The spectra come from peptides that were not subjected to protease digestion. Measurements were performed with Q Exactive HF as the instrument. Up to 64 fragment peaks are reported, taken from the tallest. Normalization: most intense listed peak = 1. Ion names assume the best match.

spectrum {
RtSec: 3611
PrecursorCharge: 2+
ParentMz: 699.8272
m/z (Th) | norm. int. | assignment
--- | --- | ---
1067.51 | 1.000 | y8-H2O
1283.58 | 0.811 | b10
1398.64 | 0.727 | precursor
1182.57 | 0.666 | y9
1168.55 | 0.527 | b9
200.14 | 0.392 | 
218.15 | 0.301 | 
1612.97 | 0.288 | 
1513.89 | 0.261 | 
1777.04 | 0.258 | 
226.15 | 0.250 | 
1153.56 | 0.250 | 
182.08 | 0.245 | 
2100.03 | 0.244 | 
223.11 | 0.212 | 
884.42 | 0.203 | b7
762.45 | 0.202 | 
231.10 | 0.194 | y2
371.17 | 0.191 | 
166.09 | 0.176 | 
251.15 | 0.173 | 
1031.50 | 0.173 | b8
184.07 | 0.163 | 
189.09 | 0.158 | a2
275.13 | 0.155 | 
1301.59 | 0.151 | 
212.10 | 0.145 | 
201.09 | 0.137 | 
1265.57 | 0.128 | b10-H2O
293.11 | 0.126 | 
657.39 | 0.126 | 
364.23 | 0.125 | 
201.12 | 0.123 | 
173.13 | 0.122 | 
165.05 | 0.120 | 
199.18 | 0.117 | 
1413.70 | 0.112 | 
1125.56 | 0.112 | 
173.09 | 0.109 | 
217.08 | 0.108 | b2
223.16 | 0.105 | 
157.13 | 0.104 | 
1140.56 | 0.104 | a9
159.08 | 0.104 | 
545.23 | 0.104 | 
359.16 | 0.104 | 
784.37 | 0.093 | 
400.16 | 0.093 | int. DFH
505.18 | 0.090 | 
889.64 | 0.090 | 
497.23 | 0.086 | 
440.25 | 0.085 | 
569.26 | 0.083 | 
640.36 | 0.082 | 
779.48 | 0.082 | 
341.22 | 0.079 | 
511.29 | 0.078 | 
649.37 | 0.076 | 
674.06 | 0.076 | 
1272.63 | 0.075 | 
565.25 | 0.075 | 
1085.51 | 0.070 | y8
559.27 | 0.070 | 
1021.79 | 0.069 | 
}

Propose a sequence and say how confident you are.
DTPWLRDFHDP (99%)

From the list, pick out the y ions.
y2, y8 and y9.

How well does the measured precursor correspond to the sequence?
By calculation the m/z is 699.8255, which means an error of +2.5 ppm.

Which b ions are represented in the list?
b2, b7, b8, b9 and b10.

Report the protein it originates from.
CMRF35-like molecule 6 (CD300C, Q08708, Homo sapiens), residues 113 to 123; number of other genes with the same peptide: 1.